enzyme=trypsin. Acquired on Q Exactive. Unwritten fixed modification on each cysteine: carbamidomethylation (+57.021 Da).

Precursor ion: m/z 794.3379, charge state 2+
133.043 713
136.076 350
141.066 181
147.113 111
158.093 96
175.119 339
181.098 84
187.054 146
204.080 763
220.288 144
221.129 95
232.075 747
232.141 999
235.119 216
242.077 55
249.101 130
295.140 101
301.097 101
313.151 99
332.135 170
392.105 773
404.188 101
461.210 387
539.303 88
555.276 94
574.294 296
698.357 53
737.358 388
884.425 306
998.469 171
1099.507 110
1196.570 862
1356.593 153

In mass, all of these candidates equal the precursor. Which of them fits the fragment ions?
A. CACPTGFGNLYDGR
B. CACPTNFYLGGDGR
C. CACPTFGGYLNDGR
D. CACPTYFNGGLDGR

Candidate B: CACPTNFYLGGDGR. Matches among the b and y ions: 9 for A, 13 for B, 11 for C and 9 for D.

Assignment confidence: 0.99
Ion assignments: 133.043 (a1) | 136.076 (imm(Y)) | 158.093 (y1-17) | 175.119 (y1) | 204.080 (a2) | 232.075 (b2) | 232.141 (y2) | 295.140 (int. PTN-18) | 313.151 (int. PTN) | 392.105 (b3) | 404.188 (y4) | 461.210 (y5) | 574.294 (y6) | 737.358 (y7) | 884.425 (y8) | 998.469 (y9) | 1099.507 (y10) | 1196.570 (y11) | 1356.593 (y12)